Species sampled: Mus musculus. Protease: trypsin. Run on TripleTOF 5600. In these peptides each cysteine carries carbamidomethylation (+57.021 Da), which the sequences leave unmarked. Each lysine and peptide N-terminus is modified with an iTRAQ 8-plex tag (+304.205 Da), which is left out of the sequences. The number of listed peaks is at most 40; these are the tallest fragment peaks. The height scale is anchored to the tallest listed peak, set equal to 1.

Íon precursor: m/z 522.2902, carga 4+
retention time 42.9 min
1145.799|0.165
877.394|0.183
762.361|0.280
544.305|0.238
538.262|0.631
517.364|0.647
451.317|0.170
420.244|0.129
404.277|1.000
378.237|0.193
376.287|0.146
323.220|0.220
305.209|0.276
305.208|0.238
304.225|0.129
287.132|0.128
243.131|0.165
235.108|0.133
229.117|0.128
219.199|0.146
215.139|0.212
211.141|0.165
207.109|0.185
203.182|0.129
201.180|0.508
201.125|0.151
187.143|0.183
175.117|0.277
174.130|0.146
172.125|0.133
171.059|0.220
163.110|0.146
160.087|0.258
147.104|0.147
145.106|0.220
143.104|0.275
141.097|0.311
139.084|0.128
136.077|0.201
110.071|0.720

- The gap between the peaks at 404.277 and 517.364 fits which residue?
  Observed 113.087, residue mass 113.084, matched to leucine or isoleucine (L/I).

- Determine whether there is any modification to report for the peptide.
  No.

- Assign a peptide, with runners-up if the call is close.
  VLHTLEVLDSHSFER, fairly high

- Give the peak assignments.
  {"y1+": 175.12, "y4+": 538.26, "y6+": 762.36, "y7+": 877.39, "b1+": 404.28, "b2+": 517.36, "b4++": 378.24, "y2-NH3+": 287.13, "a1+": 376.29, "int. TL-CO": 187.14, "int. EV-CO": 201.13, "int. TL": 215.14, "int. EV": 229.12, "int. SF": 235.11, "int. LE": 243.13, "imm. H": 110.07, "tag ion": 305.21}

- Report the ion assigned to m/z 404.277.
  The peak at m/z 404.277 is the ion b1+, which here means the first residue (V), charge 1+.

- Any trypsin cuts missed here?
  No site was missed.

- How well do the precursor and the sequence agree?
  The deviation from the calculated m/z of 522.2863 is +7.4 ppm.

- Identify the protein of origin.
  Mediator of RNA polymerase II transcription subunit 12 (Med12, A2AGH6), residues 457 to 471.